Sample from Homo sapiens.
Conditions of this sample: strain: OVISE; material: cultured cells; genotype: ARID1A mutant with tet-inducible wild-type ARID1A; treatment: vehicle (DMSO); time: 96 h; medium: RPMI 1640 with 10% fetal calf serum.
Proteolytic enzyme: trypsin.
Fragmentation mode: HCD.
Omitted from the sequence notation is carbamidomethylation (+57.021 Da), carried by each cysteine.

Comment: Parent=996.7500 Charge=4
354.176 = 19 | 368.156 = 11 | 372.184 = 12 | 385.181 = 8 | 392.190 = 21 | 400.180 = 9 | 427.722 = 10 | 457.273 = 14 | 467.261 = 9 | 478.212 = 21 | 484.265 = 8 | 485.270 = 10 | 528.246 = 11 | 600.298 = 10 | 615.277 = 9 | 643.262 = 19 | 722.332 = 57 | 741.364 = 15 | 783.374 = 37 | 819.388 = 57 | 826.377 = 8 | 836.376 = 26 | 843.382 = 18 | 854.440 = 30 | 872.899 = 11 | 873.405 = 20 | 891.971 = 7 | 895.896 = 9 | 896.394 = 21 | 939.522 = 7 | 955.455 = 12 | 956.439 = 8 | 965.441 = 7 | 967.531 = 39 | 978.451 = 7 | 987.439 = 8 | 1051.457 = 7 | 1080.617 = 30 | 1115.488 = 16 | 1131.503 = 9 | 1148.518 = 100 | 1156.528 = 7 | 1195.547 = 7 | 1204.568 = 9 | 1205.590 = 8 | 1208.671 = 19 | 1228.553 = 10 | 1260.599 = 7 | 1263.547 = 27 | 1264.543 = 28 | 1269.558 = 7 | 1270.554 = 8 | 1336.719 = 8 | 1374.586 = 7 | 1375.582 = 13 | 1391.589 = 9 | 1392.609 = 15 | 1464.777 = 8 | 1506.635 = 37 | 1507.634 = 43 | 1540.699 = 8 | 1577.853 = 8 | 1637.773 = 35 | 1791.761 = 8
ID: RAQQEQLLLQKQLQ(deam)QQQQQPPSQLCTAPASSHER
Confidence in the match: very low
Next best: RAQQEQLLLQKQLQQQQQQ(deam)PPSQLCTAPASSHER, very low; RAQQEQLLLQKQLQQQ(deam)QQQPPSQLCTAPASSHER, very low; RAQQEQLLLQKQLQQ(deam)QQQQPPSQLCTAPASSHER, very low
These differ only in where the modification sits.
Precursor neutral mass: 3982.971 Da
Annotated peaks under the best match: 354.176 QQP internal, 385.181 QQQ internal, 392.190 y7²⁺, 427.722 b7²⁺, 484.265 b4, 528.246 y4, 615.277 y5, 722.332 y13²⁺, 741.364 b6, 783.374 y7, 819.388 y15²⁺, 854.440 b7, 955.455 y9, 967.531 b8, 1080.617 b9, 1115.488 y10, 1195.547 y21-NH3²⁺, 1208.671 b10, 1228.553 y11, 1260.599 y22²⁺, 1540.699 y14, 1637.773 y15
Likely also present: SIGGGIDQDPSQNPFSEDK/2 at m/z 995.96, with 372.184 b5, 478.212 y4, 485.270 b6, 600.298 b7, 836.376 y7, 843.382 b9, 1148.518 y10, 1263.547 y11, 1506.635 y13